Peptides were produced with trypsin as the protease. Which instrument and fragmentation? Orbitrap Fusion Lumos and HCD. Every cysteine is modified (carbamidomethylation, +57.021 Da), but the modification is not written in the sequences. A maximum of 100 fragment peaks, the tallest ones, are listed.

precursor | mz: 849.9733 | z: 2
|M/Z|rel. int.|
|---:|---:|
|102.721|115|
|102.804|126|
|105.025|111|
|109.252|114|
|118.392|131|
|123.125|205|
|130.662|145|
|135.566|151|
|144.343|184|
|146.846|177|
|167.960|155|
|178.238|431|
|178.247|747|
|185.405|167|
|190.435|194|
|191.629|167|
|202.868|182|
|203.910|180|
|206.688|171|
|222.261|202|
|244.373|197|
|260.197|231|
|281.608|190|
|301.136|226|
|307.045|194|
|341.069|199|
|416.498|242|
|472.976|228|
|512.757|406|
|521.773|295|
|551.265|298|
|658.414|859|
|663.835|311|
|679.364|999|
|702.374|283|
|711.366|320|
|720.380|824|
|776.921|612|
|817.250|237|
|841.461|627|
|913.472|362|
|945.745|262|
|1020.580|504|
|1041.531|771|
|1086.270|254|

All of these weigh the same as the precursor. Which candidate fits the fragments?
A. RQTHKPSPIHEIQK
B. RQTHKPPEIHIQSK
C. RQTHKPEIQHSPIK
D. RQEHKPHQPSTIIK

D, RQEHKPHQPSTIIK.

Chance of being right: 99%
Assignments: 260.20 [y2], 658.41 [y6], 1020.58 [y9], 551.27 [b4], 679.36 [b5], 913.47 [b7], 1041.53 [b8], 663.84 [b11(2+)], 720.38 [b12(2+)], 776.92 [b13(2+)], 512.76 [b8-17(2+)], 711.37 [b12-18(2+)], 841.46 [precursor-17(2+)]